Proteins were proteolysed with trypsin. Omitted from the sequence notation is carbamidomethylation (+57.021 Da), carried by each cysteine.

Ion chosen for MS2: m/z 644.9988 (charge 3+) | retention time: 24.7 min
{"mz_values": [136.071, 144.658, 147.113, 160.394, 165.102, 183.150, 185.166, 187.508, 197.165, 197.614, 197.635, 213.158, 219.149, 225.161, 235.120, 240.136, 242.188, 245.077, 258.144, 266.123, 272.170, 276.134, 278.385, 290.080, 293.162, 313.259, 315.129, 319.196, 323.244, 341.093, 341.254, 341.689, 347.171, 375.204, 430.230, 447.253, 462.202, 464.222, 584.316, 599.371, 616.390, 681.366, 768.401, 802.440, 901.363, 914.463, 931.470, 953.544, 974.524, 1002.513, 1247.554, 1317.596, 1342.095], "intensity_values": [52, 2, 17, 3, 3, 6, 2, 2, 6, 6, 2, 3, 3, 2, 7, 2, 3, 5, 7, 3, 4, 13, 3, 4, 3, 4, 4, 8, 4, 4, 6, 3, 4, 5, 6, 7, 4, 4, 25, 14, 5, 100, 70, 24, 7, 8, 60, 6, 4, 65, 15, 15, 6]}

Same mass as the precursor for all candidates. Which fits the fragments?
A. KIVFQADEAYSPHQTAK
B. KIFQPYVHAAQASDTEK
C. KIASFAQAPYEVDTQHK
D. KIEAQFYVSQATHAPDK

Answer: A, KIVFQADEAYSPHQTAK.

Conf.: high
Identified fragments:
  147.113 y1
  185.166 int IV-CO
  213.158 int IV
  225.161 b2-NH3
  235.120 int PH
  242.188 b2
  245.077 int DE
  266.123 int HQ
  276.134 int FQ
  313.259 a3
  315.129 int QAD
  319.196 y3
  323.244 b3-H2O
  341.254 b3
  347.171 int FQA
  375.204 int VFQ
  430.230 y4-NH3
  447.253 y4
  464.222 int PHQT
  584.316 y5
  616.390 b5
  681.366 y6
  768.401 y7
  802.440 b7
  914.463 b8-NH3
  931.470 b8
  974.524 a9
  1002.513 b9
  1317.596 y12